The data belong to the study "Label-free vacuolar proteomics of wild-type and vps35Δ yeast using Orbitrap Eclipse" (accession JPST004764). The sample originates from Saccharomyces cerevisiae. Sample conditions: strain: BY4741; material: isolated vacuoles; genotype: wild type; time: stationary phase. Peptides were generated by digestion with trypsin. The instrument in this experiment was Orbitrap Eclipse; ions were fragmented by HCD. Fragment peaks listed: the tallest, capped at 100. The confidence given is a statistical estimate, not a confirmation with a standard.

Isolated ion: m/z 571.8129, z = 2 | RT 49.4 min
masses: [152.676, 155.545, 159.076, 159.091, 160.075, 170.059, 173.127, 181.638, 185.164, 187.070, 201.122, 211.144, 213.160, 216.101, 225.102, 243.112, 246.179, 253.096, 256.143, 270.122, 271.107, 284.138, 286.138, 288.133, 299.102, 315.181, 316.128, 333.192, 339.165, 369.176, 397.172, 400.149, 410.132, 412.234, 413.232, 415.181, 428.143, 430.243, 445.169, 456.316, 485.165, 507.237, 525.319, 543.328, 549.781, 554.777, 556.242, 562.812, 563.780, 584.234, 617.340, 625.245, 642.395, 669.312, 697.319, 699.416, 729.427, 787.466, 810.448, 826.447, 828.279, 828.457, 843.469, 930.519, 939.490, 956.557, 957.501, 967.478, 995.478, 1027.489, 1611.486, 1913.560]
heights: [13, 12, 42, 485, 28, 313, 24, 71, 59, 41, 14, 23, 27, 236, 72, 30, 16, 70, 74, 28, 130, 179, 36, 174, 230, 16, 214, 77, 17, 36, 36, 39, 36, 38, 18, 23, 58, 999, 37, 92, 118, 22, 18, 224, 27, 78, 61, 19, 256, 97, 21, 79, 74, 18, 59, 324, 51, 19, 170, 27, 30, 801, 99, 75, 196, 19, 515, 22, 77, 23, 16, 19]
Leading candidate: DALNSWPLVK [fairly confident]
PTMs: none; Elemental formula: C53H83N13O15; Theoretical neutral mass: 1141.6132 Da; Bond coverage: 6 of 9; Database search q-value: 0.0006; Peptide ends: one end was not made by the enzyme; Residues whose order the peaks leave open: D1-A2, P7-L8, V9-K10
Fragment assignments: 246.179 = y2; 456.316 = y4; 642.395 = y5; 729.427 = y6; 843.469 = y7; 956.557 = y8; 187.070 = b2; 826.447 = y7-NH3; 413.232 = y7-H2O++; 397.172 = b4-NH3; 159.076 = a2; 562.812 = p-H2O++; 159.091 = imm(W)